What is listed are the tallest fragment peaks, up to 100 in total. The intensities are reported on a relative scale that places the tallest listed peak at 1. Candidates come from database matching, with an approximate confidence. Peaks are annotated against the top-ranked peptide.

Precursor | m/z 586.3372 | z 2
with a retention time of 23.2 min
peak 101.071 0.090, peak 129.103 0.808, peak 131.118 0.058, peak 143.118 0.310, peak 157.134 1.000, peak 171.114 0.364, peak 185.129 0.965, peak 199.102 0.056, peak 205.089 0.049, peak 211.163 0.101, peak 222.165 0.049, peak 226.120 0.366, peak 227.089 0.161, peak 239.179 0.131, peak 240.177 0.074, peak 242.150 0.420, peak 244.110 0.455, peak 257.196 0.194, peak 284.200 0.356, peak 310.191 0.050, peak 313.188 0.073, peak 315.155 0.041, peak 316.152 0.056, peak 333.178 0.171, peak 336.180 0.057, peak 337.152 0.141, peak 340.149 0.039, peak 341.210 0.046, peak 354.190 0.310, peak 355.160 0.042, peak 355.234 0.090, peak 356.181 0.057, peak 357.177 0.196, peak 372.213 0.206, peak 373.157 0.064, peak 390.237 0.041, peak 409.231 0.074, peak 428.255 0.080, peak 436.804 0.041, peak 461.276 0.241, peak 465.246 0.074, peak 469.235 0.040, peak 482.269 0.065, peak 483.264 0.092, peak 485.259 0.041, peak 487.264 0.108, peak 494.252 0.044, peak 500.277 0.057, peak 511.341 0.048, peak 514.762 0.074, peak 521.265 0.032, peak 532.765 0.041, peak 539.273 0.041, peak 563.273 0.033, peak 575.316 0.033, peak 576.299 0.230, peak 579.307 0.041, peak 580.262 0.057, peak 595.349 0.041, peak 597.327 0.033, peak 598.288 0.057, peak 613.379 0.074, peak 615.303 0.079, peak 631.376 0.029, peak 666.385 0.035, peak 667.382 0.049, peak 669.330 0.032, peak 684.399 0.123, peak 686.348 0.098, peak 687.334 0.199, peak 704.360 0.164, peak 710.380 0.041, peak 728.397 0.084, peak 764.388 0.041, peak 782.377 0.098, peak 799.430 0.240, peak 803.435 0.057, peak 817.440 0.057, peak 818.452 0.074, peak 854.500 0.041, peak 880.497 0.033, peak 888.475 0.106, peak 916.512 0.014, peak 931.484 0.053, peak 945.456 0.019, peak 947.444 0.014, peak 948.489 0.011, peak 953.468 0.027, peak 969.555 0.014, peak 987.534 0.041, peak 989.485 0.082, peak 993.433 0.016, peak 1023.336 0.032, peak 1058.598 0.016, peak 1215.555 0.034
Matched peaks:
333.178 y3
461.276 y4
576.299 y5
704.360 y6
817.440 y7
409.231 y7 2+
888.475 y8
987.534 y9
1058.598 y10
185.129 b2
284.200 b3
355.234 b4
316.152 y3-NH3
686.348 y6-H2O
687.334 y6-NH3
799.430 y7-H2O
969.555 y9-H2O
157.134 a2
242.150 int(AVA)
313.188 int(ALQ)
357.177 int(LQD)
101.071 Imm-Q
Best hit: LAVALQDKKDA
Confidence in the match: 99%
Not ruled out: nothing close
Modified residues: none
Calculated mass: 1170.6608 Da
Precursor error: -0.8 ppm
Explained intensity: 42%
Bond coverage: 8 of 10
Observed mass: 1170.660 Da
Order not shown by the fragments: K9-A11

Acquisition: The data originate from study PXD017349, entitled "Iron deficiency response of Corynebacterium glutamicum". The origin of the sample is Corynebacterium glutamicum ATCC 13032. Recorded for this sample: strain: ATCC 13032; genotype: wild type; material: cells; medium: glucose minimal medium; time: late exponential phase; treatment: regular iron; dose: 36 µM iron. For digestion, trypsin was used. What were the spectra measured on? TripleTOF 6600.